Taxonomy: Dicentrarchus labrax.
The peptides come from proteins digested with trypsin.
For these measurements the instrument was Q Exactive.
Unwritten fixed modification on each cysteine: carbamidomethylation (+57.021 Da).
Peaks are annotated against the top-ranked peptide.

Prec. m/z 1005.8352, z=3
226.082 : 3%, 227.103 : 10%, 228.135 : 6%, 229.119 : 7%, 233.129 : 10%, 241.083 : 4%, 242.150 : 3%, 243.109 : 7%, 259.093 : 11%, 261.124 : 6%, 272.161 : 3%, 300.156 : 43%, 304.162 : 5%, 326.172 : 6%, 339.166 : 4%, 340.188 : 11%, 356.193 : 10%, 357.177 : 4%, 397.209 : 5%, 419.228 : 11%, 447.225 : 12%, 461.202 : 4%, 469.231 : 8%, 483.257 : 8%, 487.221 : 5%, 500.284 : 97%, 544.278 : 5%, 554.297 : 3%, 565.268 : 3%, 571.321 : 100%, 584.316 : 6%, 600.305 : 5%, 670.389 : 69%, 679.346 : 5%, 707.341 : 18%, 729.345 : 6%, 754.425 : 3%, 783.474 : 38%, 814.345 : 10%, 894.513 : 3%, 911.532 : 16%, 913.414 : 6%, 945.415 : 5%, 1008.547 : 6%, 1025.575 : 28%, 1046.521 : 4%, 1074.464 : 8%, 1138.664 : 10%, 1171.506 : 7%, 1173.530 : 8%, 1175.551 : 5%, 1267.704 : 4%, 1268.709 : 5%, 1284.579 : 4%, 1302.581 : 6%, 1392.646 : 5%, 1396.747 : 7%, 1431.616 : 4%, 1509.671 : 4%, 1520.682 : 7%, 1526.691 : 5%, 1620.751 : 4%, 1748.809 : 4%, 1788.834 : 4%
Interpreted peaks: y2 +ER at 304.162 | y4 +PV at 500.284 | y5 +A at 571.321 | y6 +V at 670.389 | y7 +L at 783.474 | y8 +Q at 911.532 | y9 +N at 1025.575 | y10 +L at 1138.664 | y11 +E at 1267.704 | y12 +E at 1396.747 | b3 +AEV at 300.156 | b4 +F at 447.225 | b5 +P at 544.278 | b6 +Y at 707.341 | b9 +PEI at 1046.521 | b13 at 1520.682 | b15 +VE at 1748.809 | y4-NH3 at 483.257 | y5-NH3 at 554.297 | y8-NH3 at 894.513 | y9-NH3 at 1008.547 | a3 at 272.161 | a4 at 419.228 | a6 at 679.346 | int. PE at 227.103 | int. LN at 228.135 | int. EV at 229.119 | int. PY-CO at 233.129 | int. EE-H2O at 241.083 | int. QL at 242.150 | int. NQ at 243.109 | int. EE at 259.093 | int. PY at 261.124 | int. PVE at 326.172 | int. ELN-H2O at 339.166 | int. PEI at 340.188 | int. LNQ at 356.193 | int. ELN at 357.177 | int. APVE at 397.209 | int. PEIE at 469.231 | int. PYPE at 487.221 | int. PYPEI at 600.305 | int. PYPEIE at 729.345 | y11 iso1 at 1268.709
Top hit: AEVFPYPEIESEEVEELNQLVAPVER [0.99]
Mods: none
Molecular formula: C135H207N31O47
Theoretical neutral mass: 3014.4761 Da
Precursor error: +2.6 ppm
Explained intensity: 86%
Cleavages seen: 16 of 25
Protein: Complex I assembly factor ACAD9, mitochondrial (acad9, A0A8C4E509)
Residues: 68-93
Measured neutral mass: 3014.484 Da